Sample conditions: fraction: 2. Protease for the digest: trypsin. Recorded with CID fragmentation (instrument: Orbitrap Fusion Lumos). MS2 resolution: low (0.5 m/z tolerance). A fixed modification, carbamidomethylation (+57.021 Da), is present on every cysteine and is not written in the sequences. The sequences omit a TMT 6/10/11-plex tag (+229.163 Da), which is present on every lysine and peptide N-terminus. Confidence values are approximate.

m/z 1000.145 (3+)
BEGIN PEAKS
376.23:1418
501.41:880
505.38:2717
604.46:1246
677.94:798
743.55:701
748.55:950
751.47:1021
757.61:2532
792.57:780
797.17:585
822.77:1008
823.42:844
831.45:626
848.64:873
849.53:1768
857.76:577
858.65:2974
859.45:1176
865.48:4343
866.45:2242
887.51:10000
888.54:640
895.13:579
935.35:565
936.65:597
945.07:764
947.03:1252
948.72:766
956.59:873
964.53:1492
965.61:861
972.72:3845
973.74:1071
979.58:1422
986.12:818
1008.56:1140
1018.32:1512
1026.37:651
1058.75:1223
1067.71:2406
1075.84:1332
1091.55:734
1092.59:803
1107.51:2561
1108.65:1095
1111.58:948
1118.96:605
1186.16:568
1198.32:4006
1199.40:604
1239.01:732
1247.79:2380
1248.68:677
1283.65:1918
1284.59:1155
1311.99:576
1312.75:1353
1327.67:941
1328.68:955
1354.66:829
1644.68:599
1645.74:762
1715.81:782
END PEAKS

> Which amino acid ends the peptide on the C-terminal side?
K (lysine).

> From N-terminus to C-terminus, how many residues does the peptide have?
A total of 23 residues.

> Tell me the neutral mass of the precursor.
Neutral mass = 3 × (m/z − 1.00728) = 2997.413 Da.

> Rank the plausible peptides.
#1 IM(ox)QSSSEVGYDAMAGDFVNM(ox)VEK, 0.99

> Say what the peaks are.
- 376.23: y1
- 505.38: y2
- 604.46: y3
- 677.94: y10++
- 743.55: y11++
- 748.55: b12-H2O++
- 751.47: y4
- 757.61: b12++
- 792.57: b5
- 822.77: b13++
- 849.53: b14-H2O++
- 858.65: b14++
- 865.48: y5
- 866.45: y5 13C
- 935.35: b16-H2O++
- 964.53: y6
- 965.61: y6 13C
- 1008.56: b7
- 1018.32: b17++
- 1058.75: b18-H2O++
- 1067.71: b18++
- 1107.51: b8
- 1108.65: b8 13C
- 1111.58: y7
- 1198.32: b20++
- 1247.79: b21++
- 1283.65: y9
- 1284.59: y9 13C
- 1311.99: b22++
- 1327.67: b10
- 1328.68: y22++
- 1354.66: y10
- 1644.68: b13
- 1645.74: b13 13C
- 1715.81: b14